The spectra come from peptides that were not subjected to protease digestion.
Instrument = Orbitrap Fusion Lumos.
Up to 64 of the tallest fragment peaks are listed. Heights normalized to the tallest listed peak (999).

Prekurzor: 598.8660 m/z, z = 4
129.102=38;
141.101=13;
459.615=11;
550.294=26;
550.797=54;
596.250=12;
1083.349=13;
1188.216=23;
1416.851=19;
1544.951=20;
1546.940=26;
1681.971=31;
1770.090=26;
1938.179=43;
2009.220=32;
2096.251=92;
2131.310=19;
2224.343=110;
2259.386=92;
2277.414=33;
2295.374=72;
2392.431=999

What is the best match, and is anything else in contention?
PAKSAPAPKKGSKKAVTKVQKKD
Reliability: 99%
Also possible: none

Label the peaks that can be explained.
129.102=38 n/a;
141.101=13 a2;
459.615=11 b14+++;
550.294=26 n/a;
550.797=54 n/a;
596.250=12 n/a;
1083.349=13 n/a;
1188.216=23 n/a;
1416.851=19 y13;
1544.951=20 y14;
1546.940=26 b16;
1681.971=31 n/a;
1770.090=26 y16;
1938.179=43 y18;
2009.220=32 y19;
2096.251=92 y20;
2131.310=19 b21;
2224.343=110 y21;
2259.386=92 b22;
2277.414=33 n/a;
2295.374=72 y22;
2392.431=999 parent

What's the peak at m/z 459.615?
mz=459.615; ion=b14+++; description=the first 14 residues (PAKSAPAPKKGSKK), charge 3+